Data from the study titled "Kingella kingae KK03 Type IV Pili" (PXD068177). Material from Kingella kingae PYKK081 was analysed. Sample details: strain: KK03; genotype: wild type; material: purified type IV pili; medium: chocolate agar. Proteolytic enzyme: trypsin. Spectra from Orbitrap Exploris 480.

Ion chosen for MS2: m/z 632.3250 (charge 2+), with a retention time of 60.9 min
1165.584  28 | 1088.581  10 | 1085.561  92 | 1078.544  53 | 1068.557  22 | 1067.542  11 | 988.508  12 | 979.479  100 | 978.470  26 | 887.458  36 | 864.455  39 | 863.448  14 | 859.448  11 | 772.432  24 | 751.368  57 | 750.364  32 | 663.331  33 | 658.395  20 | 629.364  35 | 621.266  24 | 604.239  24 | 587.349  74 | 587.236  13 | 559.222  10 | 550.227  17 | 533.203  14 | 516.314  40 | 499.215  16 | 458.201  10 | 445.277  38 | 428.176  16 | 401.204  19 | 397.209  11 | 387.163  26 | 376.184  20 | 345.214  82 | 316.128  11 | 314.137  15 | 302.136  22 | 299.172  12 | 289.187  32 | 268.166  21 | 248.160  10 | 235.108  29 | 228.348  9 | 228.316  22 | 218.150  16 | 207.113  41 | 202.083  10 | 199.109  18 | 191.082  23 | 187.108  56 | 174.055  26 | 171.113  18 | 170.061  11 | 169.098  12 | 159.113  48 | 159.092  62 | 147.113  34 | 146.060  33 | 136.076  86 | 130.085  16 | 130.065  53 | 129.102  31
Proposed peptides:
1) VSVDLSSSLNDK, 0.99
Mass error: +0.0 ppm
Matched intensity: 19%
Bond coverage: 7 of 11
Precursor neutral mass: 1262.635 Da
Order not fixed by the main ion series: V1-S2, S7-L9, N10-D11
Annotated peaks:
y1-H2O 129.102
y1-NH3 130.085
y1 147.113
a2 159.113
b2-H2O 169.098
b2 187.108
b3-H2O 268.166
y3 376.184
b4 401.204
y6 663.331
y7 750.364
y8 863.448
y9 978.470